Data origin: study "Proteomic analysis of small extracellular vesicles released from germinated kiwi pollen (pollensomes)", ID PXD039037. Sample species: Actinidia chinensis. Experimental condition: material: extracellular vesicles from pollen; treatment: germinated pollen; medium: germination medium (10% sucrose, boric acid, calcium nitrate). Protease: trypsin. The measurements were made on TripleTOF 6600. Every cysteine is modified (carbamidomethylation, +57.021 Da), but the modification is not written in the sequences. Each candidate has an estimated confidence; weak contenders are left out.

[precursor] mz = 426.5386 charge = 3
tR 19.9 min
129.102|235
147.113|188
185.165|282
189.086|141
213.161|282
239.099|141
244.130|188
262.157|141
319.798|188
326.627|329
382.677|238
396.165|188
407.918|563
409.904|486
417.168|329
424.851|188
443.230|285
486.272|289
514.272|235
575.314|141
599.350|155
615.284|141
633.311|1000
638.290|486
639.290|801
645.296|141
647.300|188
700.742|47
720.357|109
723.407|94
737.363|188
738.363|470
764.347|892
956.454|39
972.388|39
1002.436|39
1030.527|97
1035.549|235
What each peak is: y(1) = 147.113; y(5) = 633.311; y(6) = 764.347; y(6) 2+ = 382.677; b(2) = 244.130; b(4) = 443.230; b(5) = 514.272; b(6) = 645.296; b(9) = 1002.436; y(1)-H2O = 129.102
Ranking:
1. DKQAAMDELEK (confident)
Formula: C52H88N14O21S; Intensity explained: 34%; Protein match: Ribonuclease (CEY00_Acc17948, A0A2R6QG61); Taxon: Actinidia chinensis; Order not fixed by the main ion series: D1-K2, Q3-A4, D7-L9